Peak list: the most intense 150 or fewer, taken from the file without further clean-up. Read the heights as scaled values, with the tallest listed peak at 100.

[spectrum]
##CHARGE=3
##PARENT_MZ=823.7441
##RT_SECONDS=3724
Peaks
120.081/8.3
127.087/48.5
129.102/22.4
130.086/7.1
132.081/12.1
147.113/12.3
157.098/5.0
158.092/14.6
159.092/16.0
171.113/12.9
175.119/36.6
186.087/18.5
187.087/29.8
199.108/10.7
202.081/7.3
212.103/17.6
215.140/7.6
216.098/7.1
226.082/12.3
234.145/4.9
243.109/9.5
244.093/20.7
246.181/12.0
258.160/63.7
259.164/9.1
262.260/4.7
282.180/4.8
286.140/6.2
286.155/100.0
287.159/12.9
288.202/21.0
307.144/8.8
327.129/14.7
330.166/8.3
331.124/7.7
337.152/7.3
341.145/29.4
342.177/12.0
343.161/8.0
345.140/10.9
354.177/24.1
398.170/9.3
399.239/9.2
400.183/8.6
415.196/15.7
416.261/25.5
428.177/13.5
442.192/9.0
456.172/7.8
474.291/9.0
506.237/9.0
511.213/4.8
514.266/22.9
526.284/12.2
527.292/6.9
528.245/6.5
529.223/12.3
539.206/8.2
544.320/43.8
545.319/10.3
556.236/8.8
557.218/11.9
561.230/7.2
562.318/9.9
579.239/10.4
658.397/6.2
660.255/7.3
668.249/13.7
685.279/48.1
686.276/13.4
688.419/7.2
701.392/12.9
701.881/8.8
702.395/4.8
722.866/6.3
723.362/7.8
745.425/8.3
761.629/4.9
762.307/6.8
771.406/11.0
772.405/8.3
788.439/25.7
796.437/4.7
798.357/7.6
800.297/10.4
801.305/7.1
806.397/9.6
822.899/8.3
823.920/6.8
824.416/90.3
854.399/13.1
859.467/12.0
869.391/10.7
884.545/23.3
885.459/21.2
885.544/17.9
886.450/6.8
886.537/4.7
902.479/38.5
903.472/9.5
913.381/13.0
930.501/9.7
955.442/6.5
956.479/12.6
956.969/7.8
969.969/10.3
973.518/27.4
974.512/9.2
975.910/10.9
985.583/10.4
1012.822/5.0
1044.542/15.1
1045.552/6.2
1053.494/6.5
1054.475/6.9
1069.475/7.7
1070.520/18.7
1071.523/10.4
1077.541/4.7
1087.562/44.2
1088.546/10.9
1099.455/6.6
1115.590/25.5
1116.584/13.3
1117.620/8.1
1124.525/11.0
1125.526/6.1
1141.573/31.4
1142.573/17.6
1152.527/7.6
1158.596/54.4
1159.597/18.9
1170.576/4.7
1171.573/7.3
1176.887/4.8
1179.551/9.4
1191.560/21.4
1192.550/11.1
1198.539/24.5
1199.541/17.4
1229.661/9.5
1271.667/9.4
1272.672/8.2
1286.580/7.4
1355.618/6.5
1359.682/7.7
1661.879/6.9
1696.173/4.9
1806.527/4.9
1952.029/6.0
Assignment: VWLDPNETNEIANANSR[Deamidated]QQIR (confident, 99%)
Molecular formula: C104H165N33O37 | Intensity explained: 47% | Protein match: Large ribosomal subunit protein eL19 (RPL19, P84098) | Precursor neutral mass: 2468.210 Da
Ions assigned:
158.092  y1-NH3
159.092  imm W
175.119  y1
186.087  AN internal
202.081  NS internal
212.103  PN internal
216.098  TN internal
226.082  NE-H2O internal
244.093  NE internal
258.160  a2
259.164  a2 isotope
286.155  b2
287.159  b2 isotope
288.202  y2
327.129  DPN internal
341.145  PNE internal
345.140  NET internal
399.239  b3
415.196  WLD internal
416.261  y3
442.192  PNET internal
456.172  DPNE internal
514.266  b4
527.292  R[Deamidated]QQI internal
544.320  y4
545.319  y4 isotope
556.236  PNETN internal
685.279  PNETNE internal
686.276  PNETNE internal isotope
771.406  y6-NH3
772.405  y6-NH3 isotope
788.439  y6
854.399  b7
885.459  y7-NH3
902.479  y7
969.969  y17-NH3++
973.518  y8
1087.562  y9
1141.573  y10-NH3
1142.573  y10-NH3 isotope
1158.596  y10
1159.597  y10 isotope
1198.539  b10
1199.541  b10 isotope

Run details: Species of origin: Homo sapiens. Sample details: clinical group: histologically normal; time: adult; material: retina; extract: basic reversed-phase peptide fractionation; method: basic reversed-phase fractionation, LTQ Orbitrap Elite; fraction: 10. The digesting enzyme was trypsin. For these spectra the fragmentation method was HCD.